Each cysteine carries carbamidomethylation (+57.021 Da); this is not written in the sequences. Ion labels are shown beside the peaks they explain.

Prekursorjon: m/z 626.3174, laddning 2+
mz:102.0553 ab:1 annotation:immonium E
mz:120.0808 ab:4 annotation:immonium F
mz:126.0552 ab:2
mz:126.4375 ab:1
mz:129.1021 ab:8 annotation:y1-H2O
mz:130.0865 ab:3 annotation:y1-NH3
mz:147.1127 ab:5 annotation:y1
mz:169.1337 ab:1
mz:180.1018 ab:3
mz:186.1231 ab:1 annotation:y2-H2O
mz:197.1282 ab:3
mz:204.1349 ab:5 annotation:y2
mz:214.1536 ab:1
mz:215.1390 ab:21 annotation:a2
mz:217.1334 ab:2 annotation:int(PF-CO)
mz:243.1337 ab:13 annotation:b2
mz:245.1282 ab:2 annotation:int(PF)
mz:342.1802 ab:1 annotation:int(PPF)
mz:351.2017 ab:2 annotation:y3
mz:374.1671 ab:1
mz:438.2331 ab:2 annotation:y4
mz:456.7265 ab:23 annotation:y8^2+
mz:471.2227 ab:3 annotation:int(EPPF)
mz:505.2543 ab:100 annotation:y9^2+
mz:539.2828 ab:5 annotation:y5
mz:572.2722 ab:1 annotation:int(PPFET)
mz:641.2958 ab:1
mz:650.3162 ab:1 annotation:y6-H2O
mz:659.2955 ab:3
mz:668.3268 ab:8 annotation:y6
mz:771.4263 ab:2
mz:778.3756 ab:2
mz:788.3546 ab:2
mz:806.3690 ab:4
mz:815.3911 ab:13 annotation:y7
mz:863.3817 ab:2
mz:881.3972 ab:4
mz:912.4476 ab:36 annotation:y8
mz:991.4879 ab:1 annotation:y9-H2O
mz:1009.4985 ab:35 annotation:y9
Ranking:
* IEPPFETSFGK - very strong, 99%
Share of listed intensity explained: 90%
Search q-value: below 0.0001
From protein: CN hydrolase domain-containing protein (SMACR_08993, A0A8S8ZXK7)
Location: 139-149
Organism: Sordaria macrospora
Measured neutral mass: 1250.620 Da

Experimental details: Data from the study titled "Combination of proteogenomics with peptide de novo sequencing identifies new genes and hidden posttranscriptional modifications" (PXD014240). The sample derives from Sordaria macrospora. Enzyme: trypsin.